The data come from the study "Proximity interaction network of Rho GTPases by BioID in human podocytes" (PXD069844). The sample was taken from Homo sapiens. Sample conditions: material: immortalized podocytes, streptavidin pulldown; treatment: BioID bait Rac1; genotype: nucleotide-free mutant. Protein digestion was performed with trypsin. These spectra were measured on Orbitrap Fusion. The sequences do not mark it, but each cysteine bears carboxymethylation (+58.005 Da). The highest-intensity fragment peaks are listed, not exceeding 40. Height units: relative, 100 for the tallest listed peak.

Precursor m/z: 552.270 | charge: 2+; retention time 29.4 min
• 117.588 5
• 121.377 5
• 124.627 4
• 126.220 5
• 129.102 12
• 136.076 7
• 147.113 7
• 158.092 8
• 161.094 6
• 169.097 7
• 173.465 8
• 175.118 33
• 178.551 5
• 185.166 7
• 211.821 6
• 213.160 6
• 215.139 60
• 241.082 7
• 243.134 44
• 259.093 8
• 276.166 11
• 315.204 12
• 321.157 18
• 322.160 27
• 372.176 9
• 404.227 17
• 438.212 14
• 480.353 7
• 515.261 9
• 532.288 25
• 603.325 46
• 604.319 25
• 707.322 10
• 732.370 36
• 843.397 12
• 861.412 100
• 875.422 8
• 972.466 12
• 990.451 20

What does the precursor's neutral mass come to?
The value is 1102.525 Da, the product of (m/z − 1.00728) and 2.

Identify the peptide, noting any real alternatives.
LEEEAQQTR (confidence 0.99)

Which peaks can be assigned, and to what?
158.092	y1-NH3
175.118	y1
215.139	a2
241.082	internal EE-H2O
243.134	b2
259.093	internal EE
276.166	y2
372.176	b3
404.227	y3
515.261	y4-NH3
532.288	y4
603.325	y5
732.370	y6
843.397	y7-H2O
861.412	y7
990.451	y8

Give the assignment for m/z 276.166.
The m/z 276.166 peak is y2, meaning the last 2 residues (TR), charge 1+.

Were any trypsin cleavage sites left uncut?
No, none.